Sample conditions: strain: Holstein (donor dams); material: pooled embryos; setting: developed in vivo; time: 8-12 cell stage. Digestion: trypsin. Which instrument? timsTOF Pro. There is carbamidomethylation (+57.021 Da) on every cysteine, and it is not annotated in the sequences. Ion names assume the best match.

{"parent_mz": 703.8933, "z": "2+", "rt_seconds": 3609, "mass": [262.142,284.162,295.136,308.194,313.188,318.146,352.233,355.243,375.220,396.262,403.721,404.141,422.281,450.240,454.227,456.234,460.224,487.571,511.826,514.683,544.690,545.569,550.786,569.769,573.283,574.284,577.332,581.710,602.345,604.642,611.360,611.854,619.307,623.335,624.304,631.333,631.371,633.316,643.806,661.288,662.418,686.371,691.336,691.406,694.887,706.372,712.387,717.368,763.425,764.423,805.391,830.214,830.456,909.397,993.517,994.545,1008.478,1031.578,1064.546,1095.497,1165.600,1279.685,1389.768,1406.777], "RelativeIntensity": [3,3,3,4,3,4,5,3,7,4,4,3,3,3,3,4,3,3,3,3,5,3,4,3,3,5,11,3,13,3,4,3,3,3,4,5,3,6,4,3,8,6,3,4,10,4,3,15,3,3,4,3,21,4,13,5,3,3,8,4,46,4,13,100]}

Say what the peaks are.
262.142,y2 +DK
375.220,y3 +L
602.345,y5 +LN
717.368,y6 +D
830.456,y7 +L
993.517,y8 +Y
1064.546,y9 +A
1165.600,y10 +T
577.332,b5
631.333,y11-NH3^2
396.262,b4-H2O
694.887,p-H2O^2
1406.777,p

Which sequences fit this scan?
KLTAYLDLNLDK, near certain, 99%

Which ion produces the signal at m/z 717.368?
m/z 717.368 is identified as y6, representing the last 6 residues (DLNLDK), charge 1+.

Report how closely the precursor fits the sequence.
m/z calculated: 703.8981. Resulting error: -6.8 ppm.

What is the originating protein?
Integral membrane protein 2B (ITM2B, Q3T0P7), residues 152 to 163.

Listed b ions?
b5.